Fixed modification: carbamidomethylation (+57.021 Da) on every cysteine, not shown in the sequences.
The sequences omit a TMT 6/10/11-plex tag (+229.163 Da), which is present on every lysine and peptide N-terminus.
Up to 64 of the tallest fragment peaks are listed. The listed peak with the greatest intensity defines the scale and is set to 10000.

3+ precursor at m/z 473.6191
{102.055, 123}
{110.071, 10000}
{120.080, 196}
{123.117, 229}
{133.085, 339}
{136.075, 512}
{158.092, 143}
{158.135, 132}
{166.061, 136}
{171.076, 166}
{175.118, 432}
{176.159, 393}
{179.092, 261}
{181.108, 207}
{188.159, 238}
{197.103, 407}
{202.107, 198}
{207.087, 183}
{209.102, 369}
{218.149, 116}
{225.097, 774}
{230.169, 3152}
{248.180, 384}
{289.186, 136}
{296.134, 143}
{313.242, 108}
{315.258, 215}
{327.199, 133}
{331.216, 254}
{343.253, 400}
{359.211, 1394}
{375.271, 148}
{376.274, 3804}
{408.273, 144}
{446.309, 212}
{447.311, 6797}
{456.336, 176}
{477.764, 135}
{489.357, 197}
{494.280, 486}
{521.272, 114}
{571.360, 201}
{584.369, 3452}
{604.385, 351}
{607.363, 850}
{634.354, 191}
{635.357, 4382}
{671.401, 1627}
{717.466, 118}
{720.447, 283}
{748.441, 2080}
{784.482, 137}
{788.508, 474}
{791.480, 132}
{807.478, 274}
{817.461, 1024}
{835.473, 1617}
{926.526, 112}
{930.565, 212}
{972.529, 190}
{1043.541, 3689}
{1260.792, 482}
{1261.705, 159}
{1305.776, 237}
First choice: EYLLSHAK (99%)
Chemical formula: C60[13C]8H109N13[15N]2O17; Calculated mass: 1417.8335 Da; Error: +1.4 ppm; Explained intensity: 79%; Backbone bonds with an ion: 6 of 7; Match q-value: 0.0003; From protein: Malate dehydrogenase, cytoplasmic (NEMVEDRAFT_v1g90973, A7RRY2); Position in protein: 227-234; Taxon: Nematostella vectensis; Measured neutral mass: 1417.835 Da
Peak assignments: [(102.055, "imm. E"), (110.071, "imm. H"), (136.075, "imm. Y"), (181.108, "int(HA-CO)"), (197.103, "int(SH-CO)"), (207.087, "int(SH-H2O)"), (209.102, "int(HA)"), (225.097, "int(SH)"), (230.169, "cleaved tag"), (296.134, "int(SHA)"), (327.199, "y4-H2O++"), (331.216, "a1+"), (359.211, "b1+"), (376.274, "y1+"), (447.311, "y2+"), (477.764, "b6-H2O++"), (494.280, "a2+"), (584.369, "y3+"), (607.363, "a3+"), (635.357, "b3+"), (671.401, "y4+"), (720.447, "a4+"), (748.441, "b4+"), (784.482, "y5+"), (807.478, "a5+"), (817.461, "b5-H2O+"), (835.473, "b5+"), (972.529, "b6+")]

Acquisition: This sample is of Nematostella vectensis origin. Experimental condition: material: decellularized mesoglea (extracellular matrix). Enzyme: trypsin. The instrument in this experiment was Q Exactive.